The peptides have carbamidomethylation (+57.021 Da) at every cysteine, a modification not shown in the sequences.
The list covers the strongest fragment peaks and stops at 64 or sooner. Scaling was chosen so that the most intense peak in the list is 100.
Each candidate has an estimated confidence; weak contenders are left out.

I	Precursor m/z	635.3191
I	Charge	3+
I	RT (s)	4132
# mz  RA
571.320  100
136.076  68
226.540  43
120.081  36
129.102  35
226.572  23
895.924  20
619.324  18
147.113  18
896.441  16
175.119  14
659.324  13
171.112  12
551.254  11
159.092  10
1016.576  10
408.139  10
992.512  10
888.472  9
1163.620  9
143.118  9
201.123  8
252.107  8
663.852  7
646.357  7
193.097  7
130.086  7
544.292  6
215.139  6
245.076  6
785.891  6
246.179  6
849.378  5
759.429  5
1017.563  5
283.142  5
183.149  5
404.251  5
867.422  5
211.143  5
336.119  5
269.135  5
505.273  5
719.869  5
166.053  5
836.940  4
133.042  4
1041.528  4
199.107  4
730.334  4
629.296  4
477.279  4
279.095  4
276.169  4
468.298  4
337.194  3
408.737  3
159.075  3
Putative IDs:
1) LGYDEYFKEINQSAVK, 99%
Mods: none | Chemical formula: C87H130N20O28 | Theoretical neutral mass: 1902.9363 Da | Mass error: -0.5 ppm | Precursor neutral mass: 1902.935 Da | Order not shown by the fragments: D4-E5, N11-Q12, S13-A14
Fragment matches:
120.08	immonium F
129.10	y1-H2O
130.09	y1-NH3
136.08	immonium Y
143.12	a2
147.11	y1
171.11	b2
246.18	y2
336.12	internal GYD
404.25	y4
408.14	internal YDE
646.36	y6
663.85	y11++
719.87	y12-NH3++
759.43	y7
785.89	y13++
867.42	y14++
888.47	y8
895.92	y15++
1016.58	y9
1163.62	y10

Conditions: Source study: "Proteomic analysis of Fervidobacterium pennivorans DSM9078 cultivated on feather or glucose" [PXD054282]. Species of origin: Fervidobacterium pennivorans DSM 9078. Recorded for this sample: strain: DSM 9078; genome: CP003260. The digestion used trypsin. The spectra were recorded on Orbitrap Exploris 480.